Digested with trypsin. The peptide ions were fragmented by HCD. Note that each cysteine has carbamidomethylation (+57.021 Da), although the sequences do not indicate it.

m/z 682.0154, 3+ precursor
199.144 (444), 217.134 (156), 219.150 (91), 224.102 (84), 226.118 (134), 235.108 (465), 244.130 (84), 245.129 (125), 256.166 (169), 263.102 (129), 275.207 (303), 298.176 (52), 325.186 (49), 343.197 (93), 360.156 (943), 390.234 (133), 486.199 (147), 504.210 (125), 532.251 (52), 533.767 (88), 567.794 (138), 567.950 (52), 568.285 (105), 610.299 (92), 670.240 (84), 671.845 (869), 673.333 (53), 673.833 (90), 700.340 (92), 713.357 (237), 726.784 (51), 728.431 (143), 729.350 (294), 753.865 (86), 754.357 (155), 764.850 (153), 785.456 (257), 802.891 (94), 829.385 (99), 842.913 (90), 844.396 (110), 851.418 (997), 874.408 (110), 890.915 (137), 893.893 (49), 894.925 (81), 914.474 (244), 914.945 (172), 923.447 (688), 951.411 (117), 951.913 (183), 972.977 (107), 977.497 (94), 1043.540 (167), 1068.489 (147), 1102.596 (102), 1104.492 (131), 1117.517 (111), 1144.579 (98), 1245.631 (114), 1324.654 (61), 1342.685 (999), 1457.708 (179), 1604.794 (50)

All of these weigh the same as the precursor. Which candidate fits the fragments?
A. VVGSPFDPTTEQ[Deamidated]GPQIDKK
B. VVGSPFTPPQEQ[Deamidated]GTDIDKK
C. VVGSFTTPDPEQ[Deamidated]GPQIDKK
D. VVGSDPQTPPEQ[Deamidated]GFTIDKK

Choice A, VVGSPFDPTTEQ[Deamidated]GPQIDKK. Matched b and y ions stand at 20 for A, 13 for B, 12 for C and 10 for D.

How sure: confident, 99%
Peak identities:
199.144	b2
217.134	internal-PF-CO
226.118	internal-PQ
235.108	internal-FD-CO
244.130	internal-DK
245.129	internal-PF
256.166	b3
263.102	internal-FD
275.207	y2
325.186	b4-H2O
343.197	b4
360.156	internal-PFD
390.234	y3
671.845	y12^2
728.431	y6
729.350	y13^2
785.456	y7
802.891	y14^2
842.913	y15-NH3^2
851.418	y15^2
894.925	y16^2
923.447	y17^2
972.977	y18^2
1043.540	y9
1144.579	y10
1245.631	y11
1342.685	y12
1457.708	y13
1604.794	y14